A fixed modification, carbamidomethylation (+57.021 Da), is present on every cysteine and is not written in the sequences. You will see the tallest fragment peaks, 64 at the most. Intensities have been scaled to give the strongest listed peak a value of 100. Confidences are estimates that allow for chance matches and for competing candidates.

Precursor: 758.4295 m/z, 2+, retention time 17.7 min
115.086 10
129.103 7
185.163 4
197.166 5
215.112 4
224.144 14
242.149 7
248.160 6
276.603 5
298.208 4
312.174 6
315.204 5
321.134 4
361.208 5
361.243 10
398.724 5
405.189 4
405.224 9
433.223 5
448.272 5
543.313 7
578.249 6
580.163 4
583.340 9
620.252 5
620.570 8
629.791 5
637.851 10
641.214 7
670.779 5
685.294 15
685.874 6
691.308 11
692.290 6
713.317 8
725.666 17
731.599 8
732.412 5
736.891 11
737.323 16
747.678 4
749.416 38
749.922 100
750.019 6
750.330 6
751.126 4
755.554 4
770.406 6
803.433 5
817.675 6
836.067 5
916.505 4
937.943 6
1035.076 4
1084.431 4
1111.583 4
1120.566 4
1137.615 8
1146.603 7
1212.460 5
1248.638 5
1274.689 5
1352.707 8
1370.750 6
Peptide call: QIKETLAHFSLTK (confidence 0.99)
Formula: C69H114N18O20; Theoretical neutral mass: 1514.8457 Da; Mass error: -0.8 ppm; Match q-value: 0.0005; Protein: hexokinase (HK1, A0A5F5PLX4); Residues: 490-502; Organism: Equus caballus; Observed mass: 1514.844 Da; Order not fixed by the main ion series: Q1-I2, E4-T5, H8-F9, T12-K13
Identified fragments: b2 = 242.15, y2 = 248.16, y3 = 361.24, y4 = 448.27, y11^2+ = 637.85, y12-NH3^2+ = 685.87, y6 = 732.41, parent-H2O^2+ = 749.42, parent-NH3^2+ = 749.92, y7 = 803.43, y8 = 916.51, b10-H2O = 1137.62, y10 = 1146.60, y11 = 1274.69, b12-NH3 = 1352.71, y12-NH3 = 1370.75

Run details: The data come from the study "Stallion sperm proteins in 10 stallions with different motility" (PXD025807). Sample organism: Equus caballus. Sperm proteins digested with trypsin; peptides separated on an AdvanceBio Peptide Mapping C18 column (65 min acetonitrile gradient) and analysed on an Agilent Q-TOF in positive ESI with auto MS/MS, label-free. Proteins were cut into peptides with trypsin. The method of fragmentation was CID.